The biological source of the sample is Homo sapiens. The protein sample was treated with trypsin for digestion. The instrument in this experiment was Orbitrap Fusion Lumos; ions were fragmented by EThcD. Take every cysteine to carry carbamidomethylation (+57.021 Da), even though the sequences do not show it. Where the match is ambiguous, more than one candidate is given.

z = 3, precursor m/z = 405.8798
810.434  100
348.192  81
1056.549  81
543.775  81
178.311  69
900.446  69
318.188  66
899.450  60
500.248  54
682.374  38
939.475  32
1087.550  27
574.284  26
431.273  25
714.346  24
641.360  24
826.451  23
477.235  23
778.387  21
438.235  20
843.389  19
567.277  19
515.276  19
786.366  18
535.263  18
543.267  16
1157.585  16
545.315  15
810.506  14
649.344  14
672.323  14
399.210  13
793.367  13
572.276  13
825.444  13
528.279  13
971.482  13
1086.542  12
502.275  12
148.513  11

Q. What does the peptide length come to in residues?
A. 10 residues long.

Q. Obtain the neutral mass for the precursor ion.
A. It is 1214.618 Da, since (m/z − 1.00728) × 3 gives that value.

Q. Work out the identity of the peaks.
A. z4 = 535.263 | z5 +H = 672.323 | z6 +N = 786.366 | z7 +L = 899.450 | c3 +SGR = 318.188 | c4 +L = 431.273 | c5 +N = 545.315 | c6 +H = 682.374 | c7 +Q = 810.434 | c8 +E = 939.475 | c9 +F = 1086.542 | c9^2 = 543.775

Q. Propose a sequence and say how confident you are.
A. SGRLNHQEFK
Match probability: 0.99

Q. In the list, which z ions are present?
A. z4, z5, z6 and z7.